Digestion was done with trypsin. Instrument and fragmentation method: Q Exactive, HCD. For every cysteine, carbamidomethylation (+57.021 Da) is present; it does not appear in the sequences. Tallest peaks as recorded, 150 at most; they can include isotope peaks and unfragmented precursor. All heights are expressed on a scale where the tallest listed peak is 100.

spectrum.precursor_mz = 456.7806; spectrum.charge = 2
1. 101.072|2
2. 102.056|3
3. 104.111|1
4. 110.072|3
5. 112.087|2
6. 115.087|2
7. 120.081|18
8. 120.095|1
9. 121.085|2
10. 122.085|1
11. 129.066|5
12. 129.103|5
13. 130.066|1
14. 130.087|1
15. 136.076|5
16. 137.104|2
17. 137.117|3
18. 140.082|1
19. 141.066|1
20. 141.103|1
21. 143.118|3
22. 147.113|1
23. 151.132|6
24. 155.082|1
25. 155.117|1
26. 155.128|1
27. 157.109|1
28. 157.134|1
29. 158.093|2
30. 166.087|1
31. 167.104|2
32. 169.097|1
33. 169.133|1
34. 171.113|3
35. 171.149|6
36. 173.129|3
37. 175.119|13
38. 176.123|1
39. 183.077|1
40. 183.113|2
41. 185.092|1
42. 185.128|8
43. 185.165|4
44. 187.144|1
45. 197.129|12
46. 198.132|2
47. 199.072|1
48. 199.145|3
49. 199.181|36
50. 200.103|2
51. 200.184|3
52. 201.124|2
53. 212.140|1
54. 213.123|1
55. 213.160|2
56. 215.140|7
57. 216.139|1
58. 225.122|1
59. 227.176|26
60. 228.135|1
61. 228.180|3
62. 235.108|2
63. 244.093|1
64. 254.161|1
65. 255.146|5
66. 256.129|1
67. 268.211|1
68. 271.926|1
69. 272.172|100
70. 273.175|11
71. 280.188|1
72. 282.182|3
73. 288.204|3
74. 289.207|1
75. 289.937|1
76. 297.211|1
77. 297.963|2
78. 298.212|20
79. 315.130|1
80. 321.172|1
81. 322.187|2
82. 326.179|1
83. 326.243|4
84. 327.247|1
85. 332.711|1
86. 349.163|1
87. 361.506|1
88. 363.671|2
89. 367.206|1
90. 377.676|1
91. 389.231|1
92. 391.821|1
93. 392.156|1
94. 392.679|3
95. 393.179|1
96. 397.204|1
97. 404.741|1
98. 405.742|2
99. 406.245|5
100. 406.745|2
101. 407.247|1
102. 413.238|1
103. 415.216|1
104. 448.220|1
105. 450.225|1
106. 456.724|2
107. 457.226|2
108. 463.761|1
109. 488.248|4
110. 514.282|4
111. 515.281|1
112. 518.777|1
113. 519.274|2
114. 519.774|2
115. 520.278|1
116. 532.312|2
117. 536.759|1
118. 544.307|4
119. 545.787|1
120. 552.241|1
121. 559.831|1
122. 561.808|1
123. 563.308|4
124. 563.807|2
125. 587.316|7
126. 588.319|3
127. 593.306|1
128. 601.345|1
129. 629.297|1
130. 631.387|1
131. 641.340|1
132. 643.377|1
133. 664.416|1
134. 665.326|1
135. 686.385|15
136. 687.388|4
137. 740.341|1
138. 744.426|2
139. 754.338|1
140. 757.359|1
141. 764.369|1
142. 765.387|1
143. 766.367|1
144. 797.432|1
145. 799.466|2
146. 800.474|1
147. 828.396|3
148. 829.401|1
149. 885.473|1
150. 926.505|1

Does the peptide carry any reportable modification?
No, none to report.

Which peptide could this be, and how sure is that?
LLVVTDPR
Confidence: 0.99

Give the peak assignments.
272.172 y2 | 199.181 a2 | 227.176 b2 | 686.385 y6 | 175.119 y1 | 273.175 y2 iso1 | 587.316 y5 | 171.149 internal-VV-CO | 255.146 y2-NH3 | 687.388 y6 iso1 | 326.243 b3 | 488.248 y4 | 185.165 internal-LV-CO | 200.184 a2 iso1 | 199.145 internal-VV | 173.129 internal-VT-CO | 228.180 b2 iso1 | 588.319 y5 iso1 | 201.124 internal-VT | 799.466 y7 | 183.113 internal-VT-H2O | 112.087 immonium R-NH3 | 158.093 y1-NH3 | 213.160 internal-LV | 800.474 y7 iso1 | 157.109 y1-H2O | 254.161 y2-H2O | 176.123 y1 iso1 | 327.247 b3 iso1

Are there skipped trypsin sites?
Missed sites: 0.